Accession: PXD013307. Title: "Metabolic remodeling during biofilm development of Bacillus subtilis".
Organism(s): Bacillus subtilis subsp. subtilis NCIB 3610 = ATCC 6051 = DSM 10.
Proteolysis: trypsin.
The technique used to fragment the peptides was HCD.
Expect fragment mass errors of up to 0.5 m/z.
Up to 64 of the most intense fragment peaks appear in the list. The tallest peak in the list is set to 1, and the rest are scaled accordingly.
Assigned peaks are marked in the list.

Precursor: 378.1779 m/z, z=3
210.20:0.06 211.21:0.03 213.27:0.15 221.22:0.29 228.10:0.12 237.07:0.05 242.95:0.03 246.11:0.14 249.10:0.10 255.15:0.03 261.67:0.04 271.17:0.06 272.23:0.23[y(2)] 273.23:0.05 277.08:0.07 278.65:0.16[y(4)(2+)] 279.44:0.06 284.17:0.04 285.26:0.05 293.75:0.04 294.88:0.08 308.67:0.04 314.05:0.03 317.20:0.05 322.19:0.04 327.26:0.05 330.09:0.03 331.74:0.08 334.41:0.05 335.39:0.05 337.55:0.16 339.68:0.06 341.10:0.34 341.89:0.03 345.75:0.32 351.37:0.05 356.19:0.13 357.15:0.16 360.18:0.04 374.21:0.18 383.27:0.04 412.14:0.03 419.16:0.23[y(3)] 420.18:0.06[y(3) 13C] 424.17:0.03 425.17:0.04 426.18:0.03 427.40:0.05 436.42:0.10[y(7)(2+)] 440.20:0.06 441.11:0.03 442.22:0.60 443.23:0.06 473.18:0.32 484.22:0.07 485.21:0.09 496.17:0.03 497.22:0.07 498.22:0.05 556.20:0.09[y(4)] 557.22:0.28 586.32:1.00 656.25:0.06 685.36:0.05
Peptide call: NM(ox)DSLHFPR (confidence 90%)
PTMs: oxidation on M2 | Calculated mass: 1131.5131 Da | Precursor mass error: -1.1 ppm | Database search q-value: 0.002 | From protein: SPbeta prophage-derived uncharacterized N-acetyltransferase YokL (yokL, O31995) | Protein positions: 34-42 | Organism: Bacillus subtilis | Precursor neutral mass: 1131.512 Da